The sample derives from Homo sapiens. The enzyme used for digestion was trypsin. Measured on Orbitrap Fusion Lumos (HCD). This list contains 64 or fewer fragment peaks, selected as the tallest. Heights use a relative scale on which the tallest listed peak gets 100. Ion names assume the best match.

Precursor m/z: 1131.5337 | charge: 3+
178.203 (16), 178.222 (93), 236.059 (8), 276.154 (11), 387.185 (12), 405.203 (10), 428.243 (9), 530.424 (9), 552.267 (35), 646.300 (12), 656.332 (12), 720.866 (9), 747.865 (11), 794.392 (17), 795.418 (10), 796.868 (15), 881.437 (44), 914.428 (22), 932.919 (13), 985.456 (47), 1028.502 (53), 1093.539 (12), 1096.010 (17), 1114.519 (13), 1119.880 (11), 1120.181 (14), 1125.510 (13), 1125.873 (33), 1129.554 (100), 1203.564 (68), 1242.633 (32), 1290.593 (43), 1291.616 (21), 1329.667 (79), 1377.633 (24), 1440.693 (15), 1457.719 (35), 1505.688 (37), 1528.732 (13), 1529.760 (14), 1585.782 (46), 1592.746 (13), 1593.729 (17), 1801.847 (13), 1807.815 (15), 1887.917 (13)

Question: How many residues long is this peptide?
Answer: The peptide is 29 residues long.

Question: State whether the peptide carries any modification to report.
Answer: Yes. What should be reported: a diglycine remnant of ubiquitin on K25.

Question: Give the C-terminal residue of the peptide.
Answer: K, lysine.

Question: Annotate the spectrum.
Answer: y2 +EK at 276.154, y3 +E at 405.203, y4 +F at 552.267, y5 +K[GG] at 794.392, y6 +S at 881.437, y7 +F at 1028.502, y8 +T at 1129.554, y9 +L at 1242.633, y10 +S at 1329.667, y11 +Q at 1457.719, y13 +GA at 1585.782, y16 +SSQ at 1887.917, b5 at 656.332, b7 +EE at 914.428, b8 +A at 985.456, b10 +FA at 1203.564, b11 +S at 1290.593, b12 +S at 1377.633, b13 +Q at 1505.688, b14 +S at 1592.746, b14^2 at 796.868, b16 +SQ at 1807.815, b17^2 +G at 932.919, y3-H2O at 387.185, y11-NH3 at 1440.693, y11-NH3^2 at 720.866, b9-H2O at 1114.519, precursor-NH3^3 at 1125.873

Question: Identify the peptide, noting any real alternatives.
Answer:
1) LQREEEEAFASSQSSQGAQSLTFSK[GG]FEEK (almost certain, 99%)

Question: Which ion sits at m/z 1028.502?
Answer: The ion at m/z 1028.502 is y7, corresponding to the last 7 residues (FSKFEEK), charge 1+.

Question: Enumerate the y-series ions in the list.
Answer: y2, y3, y4, y5, y6, y7, y8, y9, y10, y11, y13 and y16.